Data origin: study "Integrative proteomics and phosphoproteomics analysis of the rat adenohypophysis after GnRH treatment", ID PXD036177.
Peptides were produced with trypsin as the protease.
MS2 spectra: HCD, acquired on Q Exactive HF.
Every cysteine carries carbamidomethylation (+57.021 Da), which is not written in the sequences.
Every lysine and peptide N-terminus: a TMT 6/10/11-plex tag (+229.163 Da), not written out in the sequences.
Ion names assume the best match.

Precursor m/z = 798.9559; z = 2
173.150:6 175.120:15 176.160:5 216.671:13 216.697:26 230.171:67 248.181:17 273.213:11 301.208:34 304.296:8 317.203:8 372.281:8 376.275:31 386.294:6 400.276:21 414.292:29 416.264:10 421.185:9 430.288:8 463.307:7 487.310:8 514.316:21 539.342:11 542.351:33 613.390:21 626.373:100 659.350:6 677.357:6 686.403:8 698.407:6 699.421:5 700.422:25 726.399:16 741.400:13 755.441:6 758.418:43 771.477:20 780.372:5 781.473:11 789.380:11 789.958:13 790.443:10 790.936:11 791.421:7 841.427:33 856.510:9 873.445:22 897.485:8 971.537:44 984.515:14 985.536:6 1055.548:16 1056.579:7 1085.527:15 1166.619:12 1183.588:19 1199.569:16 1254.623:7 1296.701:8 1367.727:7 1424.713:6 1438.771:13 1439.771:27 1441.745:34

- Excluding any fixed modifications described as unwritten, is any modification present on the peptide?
  Yes, it carries deamidation on N8.

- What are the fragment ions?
  y1 +K (376.275) | y2 +Y (539.342) | y3 +S (626.373) | y4 +N(+0.98) (741.400) | y6 +VG (897.485) | y7 +S (984.515) | y10 +LQA (1296.701) | b1 +A (301.208) | b2 +L (414.292) | b3 +Q (542.351) | b4 +A (613.390) | b5 +S (700.422) | b7 +VG (856.510) | b8 +N(+0.98) (971.537) | b6-18 (781.473) | a1 (273.213) | a2 (386.294) | precursor-17^2 (790.443) | cleaved tag (230.171)

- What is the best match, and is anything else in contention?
  - ALQASVGN(+0.98)SYK | firm

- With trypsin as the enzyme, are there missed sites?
  No missed cleavages.

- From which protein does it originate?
  Lysosome-associated membrane glycoprotein 1 (Lamp1, P14562), residues 317 to 327.